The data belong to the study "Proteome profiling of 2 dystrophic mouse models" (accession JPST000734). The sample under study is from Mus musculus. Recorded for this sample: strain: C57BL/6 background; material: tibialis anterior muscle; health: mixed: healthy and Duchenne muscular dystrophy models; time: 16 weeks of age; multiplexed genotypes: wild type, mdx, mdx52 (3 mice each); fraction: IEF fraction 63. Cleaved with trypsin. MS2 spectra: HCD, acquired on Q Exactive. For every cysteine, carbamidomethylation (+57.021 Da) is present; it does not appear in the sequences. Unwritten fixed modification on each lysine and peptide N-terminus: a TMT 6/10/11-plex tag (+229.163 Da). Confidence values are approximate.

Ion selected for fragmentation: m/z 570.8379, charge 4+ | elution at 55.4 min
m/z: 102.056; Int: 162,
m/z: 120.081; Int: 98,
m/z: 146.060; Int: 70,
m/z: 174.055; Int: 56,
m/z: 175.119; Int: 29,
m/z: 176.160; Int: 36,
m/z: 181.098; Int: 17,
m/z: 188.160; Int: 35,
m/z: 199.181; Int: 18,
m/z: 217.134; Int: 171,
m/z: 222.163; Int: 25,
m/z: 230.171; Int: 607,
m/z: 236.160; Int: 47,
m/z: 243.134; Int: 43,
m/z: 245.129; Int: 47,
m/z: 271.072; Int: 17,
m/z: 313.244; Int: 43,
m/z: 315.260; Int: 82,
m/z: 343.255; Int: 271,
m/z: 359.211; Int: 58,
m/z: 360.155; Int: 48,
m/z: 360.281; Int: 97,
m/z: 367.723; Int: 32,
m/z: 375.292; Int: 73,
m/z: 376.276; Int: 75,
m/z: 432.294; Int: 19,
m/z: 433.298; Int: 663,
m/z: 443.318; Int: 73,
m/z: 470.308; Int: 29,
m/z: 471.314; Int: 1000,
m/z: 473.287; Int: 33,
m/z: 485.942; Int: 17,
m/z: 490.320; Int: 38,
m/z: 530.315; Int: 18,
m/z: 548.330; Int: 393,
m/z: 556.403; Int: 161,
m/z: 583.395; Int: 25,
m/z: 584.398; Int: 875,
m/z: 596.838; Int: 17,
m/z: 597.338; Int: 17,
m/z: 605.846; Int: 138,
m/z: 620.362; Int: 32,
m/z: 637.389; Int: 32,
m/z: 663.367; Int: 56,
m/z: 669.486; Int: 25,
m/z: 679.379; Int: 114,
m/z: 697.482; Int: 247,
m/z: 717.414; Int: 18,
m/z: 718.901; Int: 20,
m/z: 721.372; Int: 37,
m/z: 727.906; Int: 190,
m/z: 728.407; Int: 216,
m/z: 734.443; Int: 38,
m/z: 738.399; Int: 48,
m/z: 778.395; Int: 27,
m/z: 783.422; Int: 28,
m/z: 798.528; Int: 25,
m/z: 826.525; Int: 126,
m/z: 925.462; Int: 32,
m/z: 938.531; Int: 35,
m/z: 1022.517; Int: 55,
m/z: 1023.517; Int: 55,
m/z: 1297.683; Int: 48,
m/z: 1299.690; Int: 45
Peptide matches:
1. LQLLEPFDKW[Trp->Kynurenin]DGK (90%)
Modifications: oxidation to kynurenine on W10 | Chemical formula: C98[13C]12H173N20[15N]3O28 | Backbone bonds with an ion: 11 of 12 | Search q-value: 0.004 | Source protein: Aconitate hydratase, mitochondrial (Aco2, Q99KI0) | Residues: 565-577 | Precursor neutral mass: 2279.322 Da | Order taken from the database: D8-K9
Fragment matches:
102.056,imm E
120.081,imm F
217.134,PF-CO internal
230.171,cleaved tag
243.134,LE internal
245.129,PF internal
315.260,a1
343.255,b1
360.155,PFD internal
376.276,y1
433.298,y2
443.318,a2
471.314,b2
530.315,y3-H2O
548.330,y3
556.403,a3
584.398,b3
596.838,y6-H2O 2+
597.338,y6-NH3 2+
605.846,y6 2+
620.362,FDK internal
663.367,DKW[Trp->Kynurenin] internal
669.486,a4
679.379,y7 2+
697.482,b4
717.414,PFDK internal
718.901,y8-H2O 2+
721.372,y4-NH3
727.906,y8 2+
728.407,y8 2+ isotope
738.399,y4
778.395,DKW[Trp->Kynurenin]D internal
783.422,y9-H2O 2+
798.528,a5
826.525,b5
1022.517,PFDKW[Trp->Kynurenin]D internal
1023.517,PFDKW[Trp->Kynurenin]D internal isotope